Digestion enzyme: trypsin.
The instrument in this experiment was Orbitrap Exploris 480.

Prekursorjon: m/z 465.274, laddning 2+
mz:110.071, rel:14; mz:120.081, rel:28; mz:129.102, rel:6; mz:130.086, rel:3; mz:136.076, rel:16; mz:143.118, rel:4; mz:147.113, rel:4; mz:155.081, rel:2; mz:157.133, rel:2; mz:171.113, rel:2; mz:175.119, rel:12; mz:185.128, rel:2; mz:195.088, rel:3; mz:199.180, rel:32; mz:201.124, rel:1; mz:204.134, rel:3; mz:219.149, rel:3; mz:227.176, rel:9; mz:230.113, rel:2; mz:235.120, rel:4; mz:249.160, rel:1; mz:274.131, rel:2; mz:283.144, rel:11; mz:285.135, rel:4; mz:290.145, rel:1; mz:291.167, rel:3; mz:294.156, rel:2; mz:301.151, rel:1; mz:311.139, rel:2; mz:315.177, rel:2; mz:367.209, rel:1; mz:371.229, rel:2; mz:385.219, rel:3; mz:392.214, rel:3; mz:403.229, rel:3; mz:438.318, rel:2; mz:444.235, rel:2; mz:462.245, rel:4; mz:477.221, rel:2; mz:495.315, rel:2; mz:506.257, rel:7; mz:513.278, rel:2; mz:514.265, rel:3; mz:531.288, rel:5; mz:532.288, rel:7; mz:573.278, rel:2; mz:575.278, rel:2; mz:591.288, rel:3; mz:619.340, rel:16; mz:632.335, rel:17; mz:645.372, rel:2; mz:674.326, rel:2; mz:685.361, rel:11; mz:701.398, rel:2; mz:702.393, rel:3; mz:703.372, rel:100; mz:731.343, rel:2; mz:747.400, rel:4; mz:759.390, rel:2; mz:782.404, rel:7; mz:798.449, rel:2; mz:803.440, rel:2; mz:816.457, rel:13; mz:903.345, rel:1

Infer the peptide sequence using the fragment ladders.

Precursor m/z 465.274, charge 2+, neutral mass 928.533 Da.

y series, C-terminal residue first, counted from water plus a proton (19.018):
y1 175.119: +156.101 = R
y2 290.145: +115.026 = D
y3 403.229: +113.084 = L/I
y4 531.288: +128.059 = Q
y5 632.335: +101.047 = T
y6 703.372: +71.037 = A
y7 816.457: +113.085 = L/I
Delta mass, final y ion to intact peptide (MH+): 113.08 = L/I

The matched peptide is LIATQLDR, calculated mass 928.534 Da. The ladders do not distinguish L from I.

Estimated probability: 99%
Identified fragments:
ion	m/z
y1	175.119
y2	290.145
y3	403.229
y4	531.288
y5	632.335
y6	703.372
y7	816.457
b2	227.176
y3-H2O	385.219
y4-H2O	513.278
y4-NH3	514.265
y6-H2O	685.361
y7-H2O	798.449
a2	199.180
internal IA-CO	157.133
internal IA	185.128
internal TQ	230.113
internal ATQ	301.151
Probable second peptide in the scan: HPGLGETGIFHTK, 3+, precursor 465.25. Ions: y1 147.113, b2 235.120, b5 462.245, y4 532.288, b6 591.288, y5 645.372, y6 702.393, y7 803.440